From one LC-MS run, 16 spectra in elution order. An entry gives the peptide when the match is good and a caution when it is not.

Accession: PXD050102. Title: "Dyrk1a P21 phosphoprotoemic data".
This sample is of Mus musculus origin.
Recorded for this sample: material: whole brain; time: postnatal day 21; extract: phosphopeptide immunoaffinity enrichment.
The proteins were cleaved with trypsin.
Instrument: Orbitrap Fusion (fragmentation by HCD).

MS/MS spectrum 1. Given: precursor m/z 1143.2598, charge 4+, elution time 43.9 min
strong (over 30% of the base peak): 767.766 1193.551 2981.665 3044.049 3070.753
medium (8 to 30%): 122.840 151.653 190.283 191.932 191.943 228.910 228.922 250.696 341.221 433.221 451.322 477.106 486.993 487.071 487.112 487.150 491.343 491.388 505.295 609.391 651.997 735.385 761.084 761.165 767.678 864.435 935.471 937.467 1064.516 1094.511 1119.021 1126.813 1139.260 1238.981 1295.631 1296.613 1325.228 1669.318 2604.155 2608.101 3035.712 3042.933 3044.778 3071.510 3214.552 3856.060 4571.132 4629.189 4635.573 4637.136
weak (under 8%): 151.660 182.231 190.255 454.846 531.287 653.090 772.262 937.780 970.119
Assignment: [+304.2071]-AETEEAEEPEEDGEDNASGSASK[+304.2071]HS[+79.9663]PTEDDESAK[+304.2071]
Match probability: 65%
Next best: [+304.2071]-AETEEAEEPEEDGEDNAS[+79.9663]GSASK[+304.2071]HSPTEDDESAK[+304.2071] (confidence 10%); [+304.2071]-AETEEAEEPEEDGEDNASGSAS[+79.9663]K[+304.2071]HSPTEDDESAK[+304.2071] (confidence 10%); [+304.2071]-AETEEAEEPEEDGEDNASGS[+79.9663]ASK[+304.2071]HSPTEDDESAK[+304.2071] (confidence 10%)
Species: Mus musculus
Measured neutral mass: 4569.010 Da
Fragment assignments (first sequence): y1+ 451.322, b2+ 505.295, y3+ 609.391, b4+ 735.385, b5+ 864.435, b6+ 935.471, b7+ 1064.516, b8+ 1193.551, y9+ 1295.631

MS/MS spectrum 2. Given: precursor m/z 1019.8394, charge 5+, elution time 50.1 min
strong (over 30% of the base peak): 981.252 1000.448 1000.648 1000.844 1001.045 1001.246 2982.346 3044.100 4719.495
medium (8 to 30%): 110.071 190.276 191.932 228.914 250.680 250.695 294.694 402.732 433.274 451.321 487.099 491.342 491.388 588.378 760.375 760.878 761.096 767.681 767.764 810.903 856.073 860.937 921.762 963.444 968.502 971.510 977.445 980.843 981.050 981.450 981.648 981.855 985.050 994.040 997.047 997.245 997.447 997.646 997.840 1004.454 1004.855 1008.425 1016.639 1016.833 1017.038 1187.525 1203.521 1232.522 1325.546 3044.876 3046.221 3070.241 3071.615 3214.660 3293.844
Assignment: [+304.2071]-QSGLYDGQTHQTVTNC[+57.0215]AQDRES[+79.9663]PDGSYTEEQS[+79.9663]QESEHK[+304.2071]
Match probability: 10%
Next best: [+304.2071]-QSGLYDGQTHQTVTNC[+57.0215]AQDRES[+79.9663]PDGS[+79.9663]YTEEQSQESEHK[+304.2071] (confidence 10%); [+304.2071]-QSGLYDGQTHQTVT[+79.9663]NC[+57.0215]AQDRES[+79.9663]PDGSYTEEQSQESEHK[+304.2071] (confidence 10%)
Measured neutral mass: 5094.161 Da
Fragment assignments (first sequence): H immonium 110.071, y2++ 294.694, y4++ 402.732, b1+ 433.274, y1+ 451.321, y2+ 588.378, b11++ 760.375, b11++ isotope 760.878, b12++ 810.903, b6+ 968.502

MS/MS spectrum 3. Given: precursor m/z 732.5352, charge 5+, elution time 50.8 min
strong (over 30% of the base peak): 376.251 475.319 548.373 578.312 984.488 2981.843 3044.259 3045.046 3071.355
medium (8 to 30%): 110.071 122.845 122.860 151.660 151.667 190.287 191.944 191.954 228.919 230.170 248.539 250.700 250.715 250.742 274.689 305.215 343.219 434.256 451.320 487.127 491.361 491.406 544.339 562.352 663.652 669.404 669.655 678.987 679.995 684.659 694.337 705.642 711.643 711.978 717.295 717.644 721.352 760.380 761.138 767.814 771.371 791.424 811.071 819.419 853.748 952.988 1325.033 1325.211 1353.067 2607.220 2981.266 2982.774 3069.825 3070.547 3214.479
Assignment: [+304.2071]-AVSNDNEDTNGDGVHEITS[+79.9663]RDS[+79.9663]PVHPK[+304.2071]
Match probability: 30%
Next best: [+304.2071]-AVSNDNEDTNGDGVHEIT[+79.9663]SRDS[+79.9663]PVHPK[+304.2071] (confidence 15%); [+304.2071]-AVSNDNEDT[+79.9663]NGDGVHEITSRDS[+79.9663]PVHPK[+304.2071] (confidence 15%); [+304.2071]-AVSNDNEDTNGDGVHEIT[+79.9663]S[+79.9663]RDSPVHPK[+304.2071] (confidence 10%)
Measured neutral mass: 3657.640 Da
Fragment assignments (first sequence): H immonium 110.071, y2++ 274.689, intact tag 305.215, y3++ 343.219, b1+ 376.251, y1+ 451.320, b2+ 475.319, b3-H2O+ 544.339, y2+ 548.373, b3+ 562.352, b5+ 791.424

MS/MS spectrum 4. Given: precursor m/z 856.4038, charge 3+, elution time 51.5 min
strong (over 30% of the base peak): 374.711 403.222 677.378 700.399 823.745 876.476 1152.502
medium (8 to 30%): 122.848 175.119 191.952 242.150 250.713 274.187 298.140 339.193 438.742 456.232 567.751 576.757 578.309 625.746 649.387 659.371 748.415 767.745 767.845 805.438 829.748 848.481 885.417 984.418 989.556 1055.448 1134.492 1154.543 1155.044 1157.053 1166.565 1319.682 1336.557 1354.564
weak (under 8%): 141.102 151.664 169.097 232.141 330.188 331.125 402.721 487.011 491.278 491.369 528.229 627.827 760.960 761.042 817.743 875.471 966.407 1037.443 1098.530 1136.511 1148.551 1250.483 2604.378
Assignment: [+304.2071]-SFSASQSTDREEAS[+79.9663]PVTEVR
Match probability: 85%
Precursor error: +0.9 ppm
Backbone bonds with an ion: 4 of 19
Species: Mus musculus
Measured neutral mass: 2566.190 Da
Fragment assignments: y1+ 175.119, y2+ 274.187, y3+ 403.222, y11-H3PO4++ 627.827, y6+ 700.399, precursor-H3PO4+++ 823.745, b14-H3PO4++ 885.417, y10-H3PO4+ 1098.530

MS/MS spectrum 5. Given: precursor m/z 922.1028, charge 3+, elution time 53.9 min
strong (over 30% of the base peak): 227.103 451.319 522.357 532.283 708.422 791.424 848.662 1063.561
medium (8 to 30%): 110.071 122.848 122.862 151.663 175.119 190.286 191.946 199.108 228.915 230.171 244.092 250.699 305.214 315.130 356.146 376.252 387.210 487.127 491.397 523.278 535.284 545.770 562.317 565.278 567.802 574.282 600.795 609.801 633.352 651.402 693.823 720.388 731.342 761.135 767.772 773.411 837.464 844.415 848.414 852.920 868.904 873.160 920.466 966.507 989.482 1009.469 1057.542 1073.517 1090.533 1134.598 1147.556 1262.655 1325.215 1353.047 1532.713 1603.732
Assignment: [+304.2071]-AGEASAES[+79.9663]TGAADGAAPEEGEAK[+304.2071]
Match probability: 85%
Next best: [+304.2071]-AGEASAEST[+79.9663]GAADGAAPEEGEAK[+304.2071] (confidence 15%)
Precursor error: +4.8 ppm
Backbone bonds with an ion: 15 of 22
Species: Mus musculus
Measured neutral mass: 2763.287 Da
Fragment assignments (first sequence): int. PE-CO 199.108, int. PE 227.103, int. ADG 244.092, intact tag 305.214, int. GAAD 315.130, int. PEE 356.146, b1+ 376.252, y1+ 451.319, y2+ 522.357, y7-H2O++ 523.278, y7++ 532.283, b3+ 562.317, y8++ 567.802, b4+ 633.352, y3+ 651.402, y4+ 708.422, b5+ 720.388, b6-H2O+ 773.411, b6+ 791.424, y5+ 837.464, b7+ 920.466, y6+ 966.507, b8-H3PO4+ 989.482, y7+ 1063.561, b9-H3PO4+ 1090.533, y8+ 1134.598, b10-H3PO4+ 1147.556, y10+ 1262.655, b15-H3PO4+ 1532.713

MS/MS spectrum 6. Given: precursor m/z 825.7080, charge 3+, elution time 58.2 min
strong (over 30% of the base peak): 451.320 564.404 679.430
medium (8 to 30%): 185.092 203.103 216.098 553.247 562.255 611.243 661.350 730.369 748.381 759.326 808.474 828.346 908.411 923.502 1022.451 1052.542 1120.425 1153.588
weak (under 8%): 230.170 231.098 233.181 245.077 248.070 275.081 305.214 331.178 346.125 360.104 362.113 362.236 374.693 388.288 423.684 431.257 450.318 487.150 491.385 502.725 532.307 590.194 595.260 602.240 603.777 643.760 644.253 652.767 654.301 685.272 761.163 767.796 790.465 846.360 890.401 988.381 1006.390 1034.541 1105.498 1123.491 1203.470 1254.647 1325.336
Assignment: [+304.2071]-GS[+79.9663]TESC[+57.0215]NTTTEDEDLK[+304.2071]
Match probability: 90%
Next best: [+304.2071]-GST[+79.9663]ESC[+57.0215]NTTTEDEDLK[+304.2071] (confidence 10%)
Precursor error: +0.2 ppm
Backbone bonds with an ion: 13 of 15
Species: Mus musculus
Measured neutral mass: 2474.102 Da
Fragment assignments (first sequence): int. TT-H2O 185.092, int. TT 203.103, int. NT 216.098, int. TE 231.098, int. ED 245.077, int. SC[+57.0215] 248.070, int. C[+57.0215]N 275.081, intact tag 305.214, int. TED 346.125, int. DED 360.104, int. SC[+57.0215]N 362.113, b1+ 362.236, b2-H3PO4+ 431.257, y1+ 451.320, b3-H3PO4+ 532.307, y2+ 564.404, b4-H3PO4+ 661.350, y3+ 679.430, b5-H3PO4+ 748.381, b4+ 759.326, y4-H2O+ 790.465, y4+ 808.474, b5-H2O+ 828.346, b5+ 846.360, b6-H3PO4+ 908.411, y5+ 923.502, b6-H2O+ 988.381, b6+ 1006.390, b7-H3PO4+ 1022.451, y6-H2O+ 1034.541, y6+ 1052.542, b7+ 1120.425, b8-H3PO4+ 1123.491, y7+ 1153.588, b8-H2O+ 1203.470, y8+ 1254.647

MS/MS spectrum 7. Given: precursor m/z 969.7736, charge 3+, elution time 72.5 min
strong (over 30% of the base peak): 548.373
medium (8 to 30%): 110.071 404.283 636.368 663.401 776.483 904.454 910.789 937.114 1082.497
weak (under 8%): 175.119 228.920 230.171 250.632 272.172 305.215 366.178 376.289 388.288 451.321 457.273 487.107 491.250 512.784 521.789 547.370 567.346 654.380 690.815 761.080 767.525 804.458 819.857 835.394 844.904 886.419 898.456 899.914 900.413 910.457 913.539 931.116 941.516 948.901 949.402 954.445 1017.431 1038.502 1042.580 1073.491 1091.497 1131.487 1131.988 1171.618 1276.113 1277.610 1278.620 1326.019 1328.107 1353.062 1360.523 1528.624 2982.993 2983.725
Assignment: [+304.2071]-VYS[+79.9663]PAHT[+79.9663]EEEEEEHLDPK[+304.2071]
Match probability: 99%
Precursor error: +2.8 ppm
Backbone bonds with an ion: 9 of 17
Species: Mus musculus
Measured neutral mass: 2906.299 Da
Fragment assignments: H immonium 110.071, intact tag 305.215, int. HLD 366.178, a1+ 376.289, b1+ 404.283, y1+ 451.321, y5++ 457.273, y6-H2O++ 512.784, y6++ 521.789, y2+ 548.373, b2+ 567.346, b3-H3PO4+ 636.368, y3+ 663.401, b9-H3PO4++ 690.815, y4+ 776.483, b5-H3PO4+ 804.458, b11-H3PO4++ 819.857, y11-H2O++ 835.394, y5+ 913.539, precursor-H3PO4+++ 937.114, b6-H3PO4+ 941.516, b13-H3PO4++ 948.901, b13-H3PO4++ isotope 949.402, y13-H3PO4++ 954.445, b14-H3PO4++ 1017.431, y15-H3PO4++ 1038.502, y6+ 1042.580, b16-H3PO4++ 1131.487, b16-H3PO4++ isotope 1131.988, y7+ 1171.618

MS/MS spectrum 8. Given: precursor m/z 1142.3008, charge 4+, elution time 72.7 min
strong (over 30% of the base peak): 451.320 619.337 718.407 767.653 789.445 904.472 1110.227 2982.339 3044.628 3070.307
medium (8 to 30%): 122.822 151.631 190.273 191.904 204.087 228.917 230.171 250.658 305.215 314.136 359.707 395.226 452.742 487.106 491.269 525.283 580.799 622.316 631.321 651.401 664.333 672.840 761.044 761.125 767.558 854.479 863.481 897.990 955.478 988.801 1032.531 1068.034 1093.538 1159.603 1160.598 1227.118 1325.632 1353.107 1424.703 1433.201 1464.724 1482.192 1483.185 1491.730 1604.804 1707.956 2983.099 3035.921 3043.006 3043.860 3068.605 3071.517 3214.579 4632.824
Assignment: [+304.2071]-QADVADQQTTELPAENGETENQS[+79.9663]PASEEEK[+304.2071]EAK[+304.2071]
Match probability: 60%
Next best: [+304.2071]-QADVADQQTTELPAENGETENQSPAS[+79.9663]EEEK[+304.2071]EAK[+304.2071] (confidence 30%)
Species: Mus musculus
Measured neutral mass: 4565.174 Da
Fragment assignments (first sequence): intact tag 305.215, y1+ 451.320, b3+ 619.337, y3+ 651.401, b4+ 718.407, b5+ 789.445, y10-H2O++ 854.479, y10++ 863.481, y11-H3PO4++ 897.990, b6+ 904.472, b7+ 1032.531, y13++ 1068.034, b8+ 1160.598, y17-H3PO4++ 1227.118, b11+ 1491.730, b12+ 1604.804, y10-H2O+ 1707.956

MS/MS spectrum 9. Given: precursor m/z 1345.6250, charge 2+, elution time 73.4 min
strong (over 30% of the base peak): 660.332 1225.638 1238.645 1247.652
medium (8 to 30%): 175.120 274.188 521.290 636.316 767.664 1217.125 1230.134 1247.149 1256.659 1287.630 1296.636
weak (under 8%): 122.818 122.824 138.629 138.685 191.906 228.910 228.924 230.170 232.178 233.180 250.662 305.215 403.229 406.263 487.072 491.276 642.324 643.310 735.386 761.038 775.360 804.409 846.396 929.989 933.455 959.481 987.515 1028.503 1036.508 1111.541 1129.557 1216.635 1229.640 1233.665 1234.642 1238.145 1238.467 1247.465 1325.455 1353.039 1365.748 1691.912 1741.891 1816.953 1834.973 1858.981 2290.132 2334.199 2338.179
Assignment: [+304.2071]-TDDVS[+79.9663]EK[+304.2071]TS[+79.9663]LADQEEVR
Match probability: 95%
Next best: [+304.2071]-TDDVS[+79.9663]EK[+304.2071]T[+79.9663]SLADQEEVR (confidence 5%)
Precursor error: -1.0 ppm
Backbone bonds with an ion: 11 of 16
Species: Mus musculus
Measured neutral mass: 2689.235 Da
Fragment assignments (first sequence): y1+ 175.120, y2+ 274.188, intact tag 305.215, y3+ 403.229, b1+ 406.263, b2+ 521.290, b3+ 636.316, y5-H2O+ 642.324, y5-NH3+ 643.310, y5+ 660.332, b4+ 735.386, y6+ 775.360, b5-H3PO4+ 804.409, y7+ 846.396, b6-H3PO4+ 933.455, y8+ 959.481, y9-H3PO4+ 1028.503, y15-H3PO4++ 1036.508, y10-H3PO4+ 1129.557, precursor-H3PO4++ 1296.636, b7-H3PO4+ 1365.748

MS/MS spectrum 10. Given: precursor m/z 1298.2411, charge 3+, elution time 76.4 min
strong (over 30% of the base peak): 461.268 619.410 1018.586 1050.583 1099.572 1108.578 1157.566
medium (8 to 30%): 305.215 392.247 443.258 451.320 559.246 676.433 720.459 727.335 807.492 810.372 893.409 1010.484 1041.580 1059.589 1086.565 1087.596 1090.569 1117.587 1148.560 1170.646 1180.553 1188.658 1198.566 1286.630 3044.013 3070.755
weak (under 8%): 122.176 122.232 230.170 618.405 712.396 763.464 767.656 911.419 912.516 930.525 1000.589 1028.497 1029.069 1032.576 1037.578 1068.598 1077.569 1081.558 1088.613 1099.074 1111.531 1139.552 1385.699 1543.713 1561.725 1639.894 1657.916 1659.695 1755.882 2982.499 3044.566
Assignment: [+304.2071]-ELVGDT[+79.9663]GSQEGDNEQPSGSETEEDPSASPQK[+304.2071]
Match probability: 30%
Next best: [+304.2071]-ELVGDTGS[+79.9663]QEGDNEQPSGSETEEDPSASPQK[+304.2071] (confidence 20%)
Measured neutral mass: 3891.701 Da
Fragment assignments (first sequence): intact tag 305.215, y1+ 451.320, y6++ 461.268, y3+ 676.433, y4+ 763.464, y7+ 1018.586

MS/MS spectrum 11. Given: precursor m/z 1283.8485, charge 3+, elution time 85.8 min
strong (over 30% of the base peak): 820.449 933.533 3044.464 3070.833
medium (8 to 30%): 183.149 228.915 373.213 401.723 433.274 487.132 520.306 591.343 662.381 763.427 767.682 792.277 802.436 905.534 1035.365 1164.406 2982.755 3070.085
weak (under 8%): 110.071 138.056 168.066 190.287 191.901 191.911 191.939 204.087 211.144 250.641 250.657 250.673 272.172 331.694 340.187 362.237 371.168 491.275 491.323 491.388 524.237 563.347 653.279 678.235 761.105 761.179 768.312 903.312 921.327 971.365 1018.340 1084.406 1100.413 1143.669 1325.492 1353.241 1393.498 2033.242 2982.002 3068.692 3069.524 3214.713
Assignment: [+304.2071]-GASAATGIPLES[+79.9663]DEDSNDNDNDLENENC[+57.0215]M[+15.9949]HTN
Match probability: 55%
Next best: [+304.2071]-GASAATGIPLESDEDS[+79.9663]NDNDNDLENENC[+57.0215]M[+15.9949]HTN (confidence 35%)
Species: Mus musculus
Measured neutral mass: 3848.524 Da
Fragment assignments (first sequence): H immonium 110.071, int. IP-CO 183.149, int. IP 211.144, int. PLE 340.187, b1+ 362.237, y3+ 371.168, b2+ 433.274, b3+ 520.306, a4+ 563.347, b4+ 591.343, b5+ 662.381, y5+ 678.235, b6+ 763.427, y6+ 792.277, b7-H2O+ 802.436, b7+ 820.449, y7-H2O+ 903.312, a8+ 905.534, y7+ 921.327, b8+ 933.533, y8-CH4SO+ 971.365, y8-NH3+ 1018.340, y8+ 1035.365, y9-CH4SO+ 1100.413, b10+ 1143.669, y9+ 1164.406, y26-NH3+ 3070.085

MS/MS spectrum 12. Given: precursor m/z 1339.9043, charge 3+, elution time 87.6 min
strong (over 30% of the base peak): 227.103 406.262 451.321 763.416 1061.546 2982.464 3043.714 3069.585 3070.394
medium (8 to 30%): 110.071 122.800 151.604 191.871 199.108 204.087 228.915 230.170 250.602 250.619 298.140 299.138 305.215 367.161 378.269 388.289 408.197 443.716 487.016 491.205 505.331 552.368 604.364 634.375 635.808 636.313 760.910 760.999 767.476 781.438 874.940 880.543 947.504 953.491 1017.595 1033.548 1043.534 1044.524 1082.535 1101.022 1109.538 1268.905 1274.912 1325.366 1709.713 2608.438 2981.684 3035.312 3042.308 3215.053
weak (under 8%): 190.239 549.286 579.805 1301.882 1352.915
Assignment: [+304.2071]-TPTPLMANDS[+79.9663]TETS[+79.9663]EAGEEEEDHEGDSENK[+304.2071]
Match probability: 20%
Next best: [+304.2071]-TPTPLMANDS[+79.9663]T[+79.9663]ETSEAGEEEEDHEGDSENK[+304.2071] (confidence 10%); [+304.2071]-TPTPLMANDS[+79.9663]TET[+79.9663]SEAGEEEEDHEGDSENK[+304.2071] (confidence 10%); [+304.2071]-TPTPLMANDST[+79.9663]ETS[+79.9663]EAGEEEEDHEGDSENK[+304.2071] (confidence 5%)
Measured neutral mass: 4016.691 Da
Fragment assignments (first sequence): H immonium 110.071, intact tag 305.215, a1+ 378.269, b1+ 406.262, y1+ 451.321, b3+ 604.364, y4+ 781.438, y6+ 953.491, y7+ 1082.535

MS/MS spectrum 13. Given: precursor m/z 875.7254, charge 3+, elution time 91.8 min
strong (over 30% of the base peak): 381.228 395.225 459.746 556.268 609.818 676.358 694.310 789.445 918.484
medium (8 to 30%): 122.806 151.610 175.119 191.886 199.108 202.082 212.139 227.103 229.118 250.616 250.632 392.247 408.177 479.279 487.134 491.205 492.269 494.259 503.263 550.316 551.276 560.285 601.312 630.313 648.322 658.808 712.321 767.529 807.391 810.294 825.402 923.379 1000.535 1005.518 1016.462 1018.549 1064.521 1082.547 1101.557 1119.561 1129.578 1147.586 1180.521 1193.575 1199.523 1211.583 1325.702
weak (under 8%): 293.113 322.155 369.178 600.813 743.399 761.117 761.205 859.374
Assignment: [+304.2071]-SSAGS[+79.9663]LESNVEGSIISS[+79.9663]PHM[+15.9949]R
Match probability: 90%
Next best: [+304.2071]-SSAGS[+79.9663]LESNVEGSIIS[+79.9663]SPHM[+15.9949]R (confidence 10%)
Precursor error: +1.1 ppm
Backbone bonds with an ion: 10 of 20
Species: Mus musculus
Measured neutral mass: 2624.154 Da
Fragment assignments (first sequence): y1+ 175.119, y2+ 322.155, b1+ 392.247, b2+ 479.279, y4-CH4SO+ 492.269, b3+ 550.316, y4+ 556.268, b5-H3PO4+ 676.358, y6-H3PO4+ 712.321, b6-H3PO4+ 789.445, y6+ 810.294, y7-H3PO4+ 825.402, b7-H3PO4+ 918.484, y7+ 923.379, b8-H3PO4+ 1005.518, b7+ 1016.462, y10-H3PO4+ 1082.547, b9-H3PO4+ 1119.561, y10+ 1180.521, b9-H2O+ 1199.523, y11-H3PO4+ 1211.583

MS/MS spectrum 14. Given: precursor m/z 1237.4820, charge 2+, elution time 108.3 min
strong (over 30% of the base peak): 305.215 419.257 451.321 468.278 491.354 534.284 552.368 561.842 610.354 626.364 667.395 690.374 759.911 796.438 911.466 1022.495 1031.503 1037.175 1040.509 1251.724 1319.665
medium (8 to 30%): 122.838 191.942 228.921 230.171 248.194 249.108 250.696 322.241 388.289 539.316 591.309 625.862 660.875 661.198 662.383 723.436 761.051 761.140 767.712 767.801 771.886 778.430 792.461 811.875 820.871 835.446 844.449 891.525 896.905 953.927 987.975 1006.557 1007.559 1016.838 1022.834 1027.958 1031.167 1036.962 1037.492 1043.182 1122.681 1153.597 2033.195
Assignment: [+304.2071]-YAALS[+79.9663]VDGEDEDEGDDC[+57.0215]TE
Match probability: 90%
Precursor error: +6.9 ppm
Backbone bonds with an ion: 5 of 18
Species: Mus musculus
Measured neutral mass: 2472.949 Da
Fragment assignments: y2+ 249.108, intact tag 305.215, b1+ 468.278, b2+ 539.316, b3+ 610.354, b4+ 723.436, b5-H3PO4+ 792.461, b6-H3PO4+ 891.525, b7-H3PO4+ 1006.557, b7-H3PO4+ isotope 1007.559

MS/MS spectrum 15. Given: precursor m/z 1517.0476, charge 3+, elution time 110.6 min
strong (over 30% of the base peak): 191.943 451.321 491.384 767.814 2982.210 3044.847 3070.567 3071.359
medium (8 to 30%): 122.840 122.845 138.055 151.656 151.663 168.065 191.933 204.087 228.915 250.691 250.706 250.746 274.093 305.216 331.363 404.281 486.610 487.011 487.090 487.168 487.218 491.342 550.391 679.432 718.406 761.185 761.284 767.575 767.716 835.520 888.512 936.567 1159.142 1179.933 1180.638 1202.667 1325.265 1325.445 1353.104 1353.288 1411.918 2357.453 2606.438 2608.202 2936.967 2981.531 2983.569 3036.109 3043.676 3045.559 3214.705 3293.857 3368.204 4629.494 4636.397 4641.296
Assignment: [+304.2071]-VQGEAVSNIQENTQT[+79.9663]PTVQEESEEEEVDETGVEVK[+304.2071]
Match probability: 45%
Next best: [+304.2071]-VQGEAVSNIQENTQTPTVQEES[+79.9663]EEEEVDETGVEVK[+304.2071] (confidence 20%); [+304.2071]-VQGEAVSNIQENT[+79.9663]QTPTVQEESEEEEVDETGVEVK[+304.2071] (confidence 10%); [+304.2071]-VQGEAVSNIQENTQTPT[+79.9663]VQEESEEEEVDETGVEVK[+304.2071] (confidence 10%)
Species: Mus musculus
Measured neutral mass: 4548.121 Da
Fragment assignments (first sequence): intact tag 305.216, b1+ 404.281, y1+ 451.321, y2+ 550.391, y3+ 679.432, b4+ 718.406, y5+ 835.520, b6+ 888.512, y6+ 936.567, y8+ 1180.638, b9+ 1202.667

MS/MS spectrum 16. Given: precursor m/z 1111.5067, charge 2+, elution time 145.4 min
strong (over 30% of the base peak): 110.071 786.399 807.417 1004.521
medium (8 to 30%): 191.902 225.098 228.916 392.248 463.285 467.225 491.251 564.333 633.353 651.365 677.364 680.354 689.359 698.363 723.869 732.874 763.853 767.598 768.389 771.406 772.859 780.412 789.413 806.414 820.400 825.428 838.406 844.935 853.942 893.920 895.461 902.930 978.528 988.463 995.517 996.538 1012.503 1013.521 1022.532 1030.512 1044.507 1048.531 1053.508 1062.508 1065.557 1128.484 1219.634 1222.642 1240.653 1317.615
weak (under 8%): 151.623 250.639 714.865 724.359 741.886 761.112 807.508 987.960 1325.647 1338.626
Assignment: [+304.2071]-SATSSS[+79.9663]PGS[+79.9663]PLHSLETSL
Match probability: 55%
Next best: [+304.2071]-SATSSS[+79.9663]PGS[+79.9663]PIHSLETSL (confidence 35%); [+304.2071]-SATSS[+79.9663]SPGS[+79.9663]PIHSLETSL (confidence 10%)
Measured neutral mass: 2220.999 Da
Fragment assignments (first sequence): H immonium 110.071, int. HS 225.098, b1+ 392.248, b2+ 463.285, int. HSLE 467.225, b3+ 564.333, b4-H2O+ 633.353, b4+ 651.365, int. PLHSLE 677.364, y7-H2O+ 768.389, y7+ 786.399, b6-H3PO4+ 807.417, b14-H3PO4++ 838.406, b15-H3PO4++ 902.930, y9-H2O+ 978.528, y9+ 996.538, precursor-H3PO4++ 1062.508, y10-H3PO4+ 1065.557, b9-H3PO4+ 1128.484, y12-H3PO4+ 1219.634, y12+ 1317.615, b11-H3PO4+ 1338.626